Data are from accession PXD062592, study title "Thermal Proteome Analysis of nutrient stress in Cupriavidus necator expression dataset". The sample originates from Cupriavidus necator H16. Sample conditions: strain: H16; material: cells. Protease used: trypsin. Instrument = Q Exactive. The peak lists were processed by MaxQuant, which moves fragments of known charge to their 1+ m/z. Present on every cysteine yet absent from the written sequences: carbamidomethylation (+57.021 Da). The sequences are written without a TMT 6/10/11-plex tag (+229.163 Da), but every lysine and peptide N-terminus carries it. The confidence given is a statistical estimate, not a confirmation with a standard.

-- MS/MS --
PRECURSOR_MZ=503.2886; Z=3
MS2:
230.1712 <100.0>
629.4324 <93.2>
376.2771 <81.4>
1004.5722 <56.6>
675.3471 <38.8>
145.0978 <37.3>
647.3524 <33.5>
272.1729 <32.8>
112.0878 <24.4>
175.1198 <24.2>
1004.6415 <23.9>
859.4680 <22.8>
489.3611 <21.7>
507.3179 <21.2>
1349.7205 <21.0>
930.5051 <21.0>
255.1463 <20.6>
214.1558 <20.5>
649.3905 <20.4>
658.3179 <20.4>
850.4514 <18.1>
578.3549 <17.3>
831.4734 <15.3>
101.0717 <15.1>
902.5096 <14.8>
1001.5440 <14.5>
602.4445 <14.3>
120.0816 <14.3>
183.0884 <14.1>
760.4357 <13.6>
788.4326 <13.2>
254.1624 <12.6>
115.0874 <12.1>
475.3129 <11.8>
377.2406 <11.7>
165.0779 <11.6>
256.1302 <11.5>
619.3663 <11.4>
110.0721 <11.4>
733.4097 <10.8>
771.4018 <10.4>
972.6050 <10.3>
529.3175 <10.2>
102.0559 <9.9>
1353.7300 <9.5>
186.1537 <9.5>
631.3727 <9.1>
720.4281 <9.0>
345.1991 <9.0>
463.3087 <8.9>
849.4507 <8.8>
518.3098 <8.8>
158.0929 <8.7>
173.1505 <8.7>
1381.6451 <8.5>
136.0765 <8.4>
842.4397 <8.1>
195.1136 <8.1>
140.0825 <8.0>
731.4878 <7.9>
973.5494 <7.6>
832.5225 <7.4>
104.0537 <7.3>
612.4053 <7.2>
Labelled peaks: 102.0559 (immonium E), 104.0537 (immonium M), 112.0878 (immonium R-NH3), 230.1712 (tag ion), 254.1624 (y2++), 376.2771 (y1), 507.3179 (y2), 518.3098 (a2), 578.3549 (y3), 647.3524 (a3), 649.3905 (y4), 658.3179 (b3-NH3), 675.3471 (b3), 720.4281 (y5), 760.4357 (a4), 771.4018 (b4-NH3), 788.4326 (b4), 831.4734 (a5), 842.4397 (b5-NH3), 859.4680 (b5), 902.5096 (a6), 930.5051 (b6), 973.5494 (a7), 1001.5440 (b7)
Rank 1: RCELAAAMK
Match probability: 0.99
Modifications: only the fixed ones; Monoisotopic mass: 1506.8416 Da; Mass error: +1.5 ppm; Bond coverage: 6 of 8; Protein: Lysozyme C (LYZ, P00698); Location: 23-31; Species: Gallus gallus; Cleavage: one end was not made by the enzyme